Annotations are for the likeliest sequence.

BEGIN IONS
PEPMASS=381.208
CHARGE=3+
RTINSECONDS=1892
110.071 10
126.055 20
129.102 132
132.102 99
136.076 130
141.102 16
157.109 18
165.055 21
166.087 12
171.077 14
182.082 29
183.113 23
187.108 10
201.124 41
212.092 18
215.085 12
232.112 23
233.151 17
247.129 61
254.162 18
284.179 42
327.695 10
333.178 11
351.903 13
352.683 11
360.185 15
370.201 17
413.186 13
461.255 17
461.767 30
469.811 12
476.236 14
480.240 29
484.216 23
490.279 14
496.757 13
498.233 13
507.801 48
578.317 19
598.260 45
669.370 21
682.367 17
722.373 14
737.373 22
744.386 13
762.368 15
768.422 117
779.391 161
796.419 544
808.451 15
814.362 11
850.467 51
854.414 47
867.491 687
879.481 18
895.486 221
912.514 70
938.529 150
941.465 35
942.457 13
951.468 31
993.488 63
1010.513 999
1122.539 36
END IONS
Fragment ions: 132.102 y1, 247.129 y2, 254.162 b2, 333.178 b6-NH3(2+), 370.201 b7(2+), 496.757 b10-H2O(2+), 578.317 b5-NH3, 722.373 b7-NH3, 768.422 a8, 779.391 b8-NH3, 796.419 b8, 867.491 a9, 895.486 b9, 993.488 b10-NH3, 1010.513 b10
Shortlist:
* RPRANSGGVDL (0.99)
Monoisotopic mass: 1140.6000 Da; Bond coverage: 5 of 10; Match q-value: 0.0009; Species: Homo sapiens; Neutral mass: 1140.602 Da; Order not fixed by the main ion series: R1-P2, R3-G7

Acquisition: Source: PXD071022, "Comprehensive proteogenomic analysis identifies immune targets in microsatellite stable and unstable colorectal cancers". Sample: Homo sapiens. Sample details: material: primary tumor tissue (colon); clinical group: colorectal adenocarcinoma; extract: HLA class I peptides (W6/32 immunoprecipitation). No protease was added before measurement. Tandem mass spectra were obtained on Orbitrap Ascend.